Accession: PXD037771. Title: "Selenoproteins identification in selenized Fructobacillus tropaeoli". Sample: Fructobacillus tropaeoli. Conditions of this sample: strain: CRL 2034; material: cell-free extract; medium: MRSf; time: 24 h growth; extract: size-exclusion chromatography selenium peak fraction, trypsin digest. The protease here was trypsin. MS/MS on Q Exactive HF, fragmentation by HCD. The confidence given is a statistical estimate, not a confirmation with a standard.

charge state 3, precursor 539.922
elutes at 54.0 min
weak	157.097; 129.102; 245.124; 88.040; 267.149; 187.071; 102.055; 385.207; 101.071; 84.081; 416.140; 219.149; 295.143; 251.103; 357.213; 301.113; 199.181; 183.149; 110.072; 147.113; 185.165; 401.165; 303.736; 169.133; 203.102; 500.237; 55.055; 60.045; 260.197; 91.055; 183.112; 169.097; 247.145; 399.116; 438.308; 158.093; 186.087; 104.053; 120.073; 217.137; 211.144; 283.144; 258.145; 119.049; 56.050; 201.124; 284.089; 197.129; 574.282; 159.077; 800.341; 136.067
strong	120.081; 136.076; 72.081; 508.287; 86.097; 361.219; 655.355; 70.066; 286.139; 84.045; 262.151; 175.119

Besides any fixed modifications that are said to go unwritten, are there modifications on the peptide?
Negative.

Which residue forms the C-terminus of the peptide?
Arginine (R).

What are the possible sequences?
VGEVDGQDYFFVSR
P(correct): 0.99
Alternatives: none in contention

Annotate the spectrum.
{"S immonium": 60.05, "V immonium": 72.08, "E-18 immonium": 84.05, "D immonium": 88.04, "Q immonium": 101.07, "E immonium": 102.06, "F immonium": 120.08, "a(2)": 129.10, "Y immonium": 136.08, "b(2)": 157.10, "y(1)-17": 158.09, "int(GE-28)": 159.08, "y(1)": 175.12, "int(GQ)": 186.09, "int(GE)": 187.07, "int(FV-28)": 219.15, "y(2)-17": 245.12, "int(FV)": 247.15, "a(3)": 258.15, "y(2)": 262.15, "int(FF-28)": 267.15, "b(3)": 286.14, "int(FF)": 295.14, "int(DGQ)": 301.11, "a(4)": 357.21, "y(3)": 361.22, "b(4)": 385.21, "int(GEVD)": 401.17, "int(DGQD)": 416.14, "b(5)": 500.24, "y(4)": 508.29, "y(5)": 655.36, "b(8)": 800.34}

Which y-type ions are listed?
y1, y2, y3, y4 and y5.

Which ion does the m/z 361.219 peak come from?
mz=361.219; ion=y(3); description=the last 3 residues (VSR), charge 1+

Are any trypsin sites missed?
The peptide contains none.